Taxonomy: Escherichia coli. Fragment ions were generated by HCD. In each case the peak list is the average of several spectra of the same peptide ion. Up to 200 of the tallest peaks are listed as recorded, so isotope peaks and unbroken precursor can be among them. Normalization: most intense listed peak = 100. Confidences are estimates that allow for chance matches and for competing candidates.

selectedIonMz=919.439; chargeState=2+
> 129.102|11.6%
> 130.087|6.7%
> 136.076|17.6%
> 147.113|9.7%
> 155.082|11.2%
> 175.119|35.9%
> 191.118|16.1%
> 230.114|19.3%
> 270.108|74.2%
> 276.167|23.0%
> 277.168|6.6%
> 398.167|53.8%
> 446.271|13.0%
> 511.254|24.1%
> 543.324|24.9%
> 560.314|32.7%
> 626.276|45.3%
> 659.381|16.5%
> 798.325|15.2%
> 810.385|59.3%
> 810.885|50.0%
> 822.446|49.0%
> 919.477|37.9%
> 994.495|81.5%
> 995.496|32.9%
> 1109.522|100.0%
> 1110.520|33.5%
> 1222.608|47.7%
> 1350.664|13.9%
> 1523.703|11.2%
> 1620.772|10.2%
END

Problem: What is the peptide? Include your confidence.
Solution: FAPGDQLDGDYVNAVTR (almost certain)

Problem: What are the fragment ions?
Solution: [(136.076, "imm Y"), (155.082, "internal-PG"), (175.119, "y1"), (191.118, "a2"), (270.108, "internal-PGD"), (276.167, "y2"), (277.168, "y2 isotope"), (398.167, "internal-PGDQ"), (446.271, "y4"), (511.254, "internal-PGDQL"), (560.314, "y5"), (626.276, "internal-PGDQLD"), (659.381, "y6"), (810.385, "y15++"), (810.885, "y15++ isotope"), (822.446, "y7"), (994.495, "y9"), (995.496, "y9 isotope"), (1109.522, "y10"), (1110.520, "y10 isotope"), (1222.608, "y11"), (1350.664, "y12")]